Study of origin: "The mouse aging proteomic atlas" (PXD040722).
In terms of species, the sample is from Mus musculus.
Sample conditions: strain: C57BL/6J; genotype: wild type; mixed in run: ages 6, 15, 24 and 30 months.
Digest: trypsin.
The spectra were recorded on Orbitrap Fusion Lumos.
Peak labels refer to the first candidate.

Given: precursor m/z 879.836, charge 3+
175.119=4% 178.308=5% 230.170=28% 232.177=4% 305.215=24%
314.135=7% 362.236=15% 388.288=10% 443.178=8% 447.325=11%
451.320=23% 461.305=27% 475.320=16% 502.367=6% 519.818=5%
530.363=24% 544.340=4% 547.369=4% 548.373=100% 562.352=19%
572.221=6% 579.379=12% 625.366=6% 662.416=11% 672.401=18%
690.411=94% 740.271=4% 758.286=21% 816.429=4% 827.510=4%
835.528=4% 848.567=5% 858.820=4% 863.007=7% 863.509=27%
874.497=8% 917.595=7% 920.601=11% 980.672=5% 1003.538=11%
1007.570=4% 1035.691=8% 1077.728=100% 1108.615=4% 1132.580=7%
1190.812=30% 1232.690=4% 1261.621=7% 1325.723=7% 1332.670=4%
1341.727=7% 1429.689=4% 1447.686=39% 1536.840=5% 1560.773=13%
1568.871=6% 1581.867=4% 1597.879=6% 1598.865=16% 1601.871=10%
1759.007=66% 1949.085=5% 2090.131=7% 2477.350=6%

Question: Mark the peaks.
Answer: 548.373 (y2) | 1077.728 (y4) | 690.411 (b4) | 1447.686 (b11) | 1190.812 (y5) | 305.215 (cleaved tag) | 530.363 (y2-H2O) | 451.320 (y1) | 562.352 (b3) | 672.401 (b4-H2O) | 475.320 (b2) | 362.236 (b1) | 1560.773 (b12) | 662.416 (a4) | 447.325 (a2) | 1003.538 (b7) | 443.178 (internal-PSEE) | 874.497 (b6) | 1261.621 (b9) | 1132.580 (b8) | 2090.131 (b14) | 314.135 (internal-PSE) | 572.221 (internal-PSEEE) | 980.672 (y3) | 544.340 (b3-H2O) | 1332.670 (b10) | 1429.689 (b11-H2O)

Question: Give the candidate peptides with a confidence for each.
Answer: [+304.2071]-GLSQPSEEEADIPK[+304.2071]PK[+304.2071] [0.99]

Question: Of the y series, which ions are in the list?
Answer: y1, y2, y3, y4 and y5.

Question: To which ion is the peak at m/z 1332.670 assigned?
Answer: m/z 1332.670 is assigned as b10, that is, the first 10 residues (GLSQPSEEEA), charge 1+.